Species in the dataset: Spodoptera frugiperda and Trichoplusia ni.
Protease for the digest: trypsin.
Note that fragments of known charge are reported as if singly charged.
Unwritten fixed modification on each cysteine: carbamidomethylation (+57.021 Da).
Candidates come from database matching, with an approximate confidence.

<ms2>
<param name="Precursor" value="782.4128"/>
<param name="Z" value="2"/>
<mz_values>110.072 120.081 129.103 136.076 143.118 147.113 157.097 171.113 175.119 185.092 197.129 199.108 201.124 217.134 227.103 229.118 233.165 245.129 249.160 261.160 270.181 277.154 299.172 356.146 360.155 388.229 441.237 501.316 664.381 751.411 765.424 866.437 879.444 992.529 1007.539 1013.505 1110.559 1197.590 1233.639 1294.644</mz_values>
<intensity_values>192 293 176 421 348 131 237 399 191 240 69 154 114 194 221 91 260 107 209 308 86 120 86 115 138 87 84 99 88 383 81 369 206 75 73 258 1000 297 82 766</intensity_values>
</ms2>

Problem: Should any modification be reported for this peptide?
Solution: Nope.

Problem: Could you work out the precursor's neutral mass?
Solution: With 1.00728 as the proton mass, (m/z − 1.00728) × 2 = 1562.811 Da.

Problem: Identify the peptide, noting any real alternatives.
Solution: GIVPSPFDSYLVNR, 0.99

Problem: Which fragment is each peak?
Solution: immonium F at 120.081 | immonium Y at 136.076 | a2 at 143.118 | int. PS-CO at 157.097 | b2 at 171.113 | y1 at 175.119 | int. PS at 185.092 | int. VP at 197.129 | int. PF-CO at 217.134 | int. PF at 245.129 | int. YL-CO at 249.160 | b3 at 270.181 | int. YL at 277.154 | int. PFD at 360.155 | y3 at 388.229 | y4 at 501.316 | y5 at 664.381 | y6 at 751.411 | y7 at 866.437 | y8 at 1013.505 | y9 at 1110.559 | y10 at 1197.590 | y11 at 1294.644

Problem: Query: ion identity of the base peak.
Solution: The peak at m/z 1110.559 belongs to y9, i.e. the last 9 residues (PFDSYLVNR), charge 1+.

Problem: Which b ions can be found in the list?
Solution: b2 and b3.

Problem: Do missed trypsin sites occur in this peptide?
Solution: None present.

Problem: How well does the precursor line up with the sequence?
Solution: Against the calculated m/z of 782.4119, the error is +1.1 ppm.